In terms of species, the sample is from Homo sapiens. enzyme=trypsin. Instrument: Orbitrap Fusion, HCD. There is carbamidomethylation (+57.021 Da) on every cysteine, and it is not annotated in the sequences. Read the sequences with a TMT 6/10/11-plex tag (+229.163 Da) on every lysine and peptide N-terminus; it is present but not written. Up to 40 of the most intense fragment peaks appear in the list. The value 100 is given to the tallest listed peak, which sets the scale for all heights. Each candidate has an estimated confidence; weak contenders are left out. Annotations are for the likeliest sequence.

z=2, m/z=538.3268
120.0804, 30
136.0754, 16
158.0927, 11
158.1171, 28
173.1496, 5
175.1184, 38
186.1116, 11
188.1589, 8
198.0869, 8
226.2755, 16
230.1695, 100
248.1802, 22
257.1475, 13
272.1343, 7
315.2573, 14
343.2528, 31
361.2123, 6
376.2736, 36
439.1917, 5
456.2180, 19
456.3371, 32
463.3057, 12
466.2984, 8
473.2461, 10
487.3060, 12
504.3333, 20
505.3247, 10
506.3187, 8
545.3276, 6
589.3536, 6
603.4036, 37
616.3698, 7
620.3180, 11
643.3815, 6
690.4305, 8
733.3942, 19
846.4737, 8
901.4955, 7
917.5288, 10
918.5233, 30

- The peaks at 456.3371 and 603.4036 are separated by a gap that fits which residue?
  The gap equals 147.0665 and corresponds to phenylalanine (F), which has a residue mass of 147.0684.

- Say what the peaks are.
  230.1695 -> tag ion, 175.1184 -> y(1), 603.4036 -> b(3), 456.3371 -> b(2), 343.2528 -> b(1), 120.0804 -> Imm-F, 456.2180 -> y(4)-NH3, 733.3942 -> y(6), 315.2573 -> a(1), 620.3180 -> y(5), 158.0927 -> y(1)-NH3, 473.2461 -> y(4), 272.1343 -> y(2)-NH3

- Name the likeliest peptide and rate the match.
  LLFPSNR 95%

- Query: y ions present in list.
  y1, y4, y5 and y6.